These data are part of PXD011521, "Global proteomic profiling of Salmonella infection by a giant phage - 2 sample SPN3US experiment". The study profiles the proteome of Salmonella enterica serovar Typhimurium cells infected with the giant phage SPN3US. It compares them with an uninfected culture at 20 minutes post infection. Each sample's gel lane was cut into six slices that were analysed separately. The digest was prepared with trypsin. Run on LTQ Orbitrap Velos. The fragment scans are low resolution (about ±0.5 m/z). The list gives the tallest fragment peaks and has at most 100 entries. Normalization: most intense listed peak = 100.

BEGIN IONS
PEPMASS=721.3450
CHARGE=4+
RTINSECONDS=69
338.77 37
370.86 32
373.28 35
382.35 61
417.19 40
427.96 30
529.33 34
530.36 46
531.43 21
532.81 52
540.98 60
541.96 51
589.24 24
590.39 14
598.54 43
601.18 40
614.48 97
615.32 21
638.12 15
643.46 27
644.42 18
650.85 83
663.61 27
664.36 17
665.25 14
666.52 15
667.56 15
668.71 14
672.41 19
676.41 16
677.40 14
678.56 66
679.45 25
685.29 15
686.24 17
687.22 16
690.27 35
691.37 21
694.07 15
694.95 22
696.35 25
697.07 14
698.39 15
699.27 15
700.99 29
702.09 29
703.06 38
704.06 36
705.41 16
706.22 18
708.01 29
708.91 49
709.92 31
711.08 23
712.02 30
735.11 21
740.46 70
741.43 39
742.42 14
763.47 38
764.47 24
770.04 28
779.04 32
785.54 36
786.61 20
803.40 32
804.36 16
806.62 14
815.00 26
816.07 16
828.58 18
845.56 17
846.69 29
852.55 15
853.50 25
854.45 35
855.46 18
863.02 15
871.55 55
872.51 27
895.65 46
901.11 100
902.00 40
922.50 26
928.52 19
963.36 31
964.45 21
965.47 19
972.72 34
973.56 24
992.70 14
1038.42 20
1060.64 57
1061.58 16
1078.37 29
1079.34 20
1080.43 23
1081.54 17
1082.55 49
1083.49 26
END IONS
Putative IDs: {"TPFTEQHLQPFETVYGEDPHGLSPR": "secure, 99%"}
Modifications: none
Intensity explained: 18%
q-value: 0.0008
Observed mass: 2881.351 Da
Order not shown by the fragments: T1-P2, F3-Q9, F11-V14, Y15-D18, G21-R25
Fragment matches:
  529.33 y5
  666.52 y6 +H
  763.47 y7 +P
  852.55 y15^2
  901.11 y16^2 +P
  601.18 y16^3
  895.65 y23^3
  1082.55 b9
  828.58 b14^2
  1060.64 b18^2
  785.54 b20^3 +PH
  779.04 y14^2 or b13^2
  764.47 y7+i
  1083.49 b9+i